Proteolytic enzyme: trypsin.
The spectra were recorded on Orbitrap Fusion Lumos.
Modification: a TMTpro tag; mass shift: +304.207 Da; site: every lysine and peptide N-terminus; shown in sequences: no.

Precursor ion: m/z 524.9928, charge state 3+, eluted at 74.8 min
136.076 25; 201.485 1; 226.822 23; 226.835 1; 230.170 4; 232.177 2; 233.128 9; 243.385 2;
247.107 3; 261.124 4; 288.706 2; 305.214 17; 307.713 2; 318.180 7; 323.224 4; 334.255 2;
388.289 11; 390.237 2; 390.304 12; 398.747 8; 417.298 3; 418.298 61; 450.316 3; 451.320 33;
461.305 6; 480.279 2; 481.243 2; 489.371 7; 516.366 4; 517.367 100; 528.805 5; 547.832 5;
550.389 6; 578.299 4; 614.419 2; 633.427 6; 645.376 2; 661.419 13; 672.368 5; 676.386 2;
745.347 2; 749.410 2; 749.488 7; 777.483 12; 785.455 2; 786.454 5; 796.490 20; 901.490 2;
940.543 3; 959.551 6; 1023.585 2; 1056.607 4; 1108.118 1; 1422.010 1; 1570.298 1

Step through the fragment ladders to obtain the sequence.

For the precursor at m/z 524.9928 in charge state 3+, the neutral mass is 1571.957 Da.

In the y series, reading runs from the C-terminus and begins at water plus a proton (19.018):
y1 451.320: +432.302 = K(+304.21)
y2 550.389: +99.069 = V
y3 633.427: +83.038 = T(-18.01)
y4 796.490: +163.063 = Y
y5 959.551: +163.061 = Y
y6 1056.607: +97.056 = P
Interval from the last y ion to the full peptide (MH+): 516.36 = perhaps L/I + V, after taking off the terminal +304.21 (order unknown)

Take a proton (1.007) as the start and read the b series from the N-terminus:
b1 418.298: +417.291 = L/I with the terminal +304.21
b2 517.367: +99.069 = V
b3 614.419: +97.052 = P
b4 777.483: +163.064 = Y
b5 940.543: +163.060 = Y
b6 1023.585: +83.042 = T(-18.01)
Last b ion to MH+ minus water: 531.37 = perhaps K(+304.21) + V (order unknown)

The sequence assigned to this spectrum is LVPYYT[Dehydrated]VK, and its computed mass is 1571.957 Da. The mass differences alone cannot distinguish L from I.

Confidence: highly likely, 90%
Assignments:
y1+	451.320
y2+	550.389
y3+	633.427
y4+	796.490
y4++	398.747
y5+	959.551
y5++	480.279
y6+	1056.607
y6++	528.805
b1+	418.298
b2+	517.367
b3+	614.419
b4+	777.483
b5+	940.543
b6+	1023.585
y4-NH3++	390.237
a1+	390.304
a2+	489.371
a4+	749.488
internal-PY-CO	233.128
internal-YT[Dehydrated]	247.107
internal-PY	261.124
imm(Y)	136.076
tag ion	305.214